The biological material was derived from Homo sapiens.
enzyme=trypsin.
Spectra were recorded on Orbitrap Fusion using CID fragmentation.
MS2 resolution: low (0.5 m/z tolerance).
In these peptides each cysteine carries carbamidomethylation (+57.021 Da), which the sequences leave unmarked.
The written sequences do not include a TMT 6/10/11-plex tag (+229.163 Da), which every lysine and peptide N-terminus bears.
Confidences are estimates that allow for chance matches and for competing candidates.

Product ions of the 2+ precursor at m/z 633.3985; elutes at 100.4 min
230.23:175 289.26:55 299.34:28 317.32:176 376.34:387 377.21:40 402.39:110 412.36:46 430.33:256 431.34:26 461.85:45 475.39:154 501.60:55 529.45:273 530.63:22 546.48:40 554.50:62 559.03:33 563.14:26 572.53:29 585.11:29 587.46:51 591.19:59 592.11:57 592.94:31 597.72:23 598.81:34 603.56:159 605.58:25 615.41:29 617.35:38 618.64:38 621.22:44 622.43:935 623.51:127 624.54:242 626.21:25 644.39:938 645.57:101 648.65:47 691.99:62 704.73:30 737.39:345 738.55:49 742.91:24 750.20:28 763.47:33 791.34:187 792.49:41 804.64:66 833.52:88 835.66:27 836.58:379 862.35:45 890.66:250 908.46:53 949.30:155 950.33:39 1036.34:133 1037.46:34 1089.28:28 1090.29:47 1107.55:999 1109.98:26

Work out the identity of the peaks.
- 289.26: a1+
- 317.32: b1+
- 376.34: y1+
- 377.21: y1+ isotope
- 402.39: a2+
- 412.36: b2-H2O+
- 430.33: b2+
- 431.34: b2+ isotope
- 475.39: y2+
- 529.45: b3+
- 530.63: b3+ isotope
- 622.43: y3+
- 623.51: y3+ isotope
- 624.54: precursor-H2O++
- 644.39: b4+
- 645.57: b4+ isotope
- 737.39: y4+
- 738.55: y4+ isotope
- 763.47: a5+
- 836.58: y5+
- 890.66: b6+

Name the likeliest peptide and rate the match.
SIVDFVK
Chance of being right: 99%

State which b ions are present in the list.
b1, b2, b3, b4 and b6.

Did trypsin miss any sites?
No.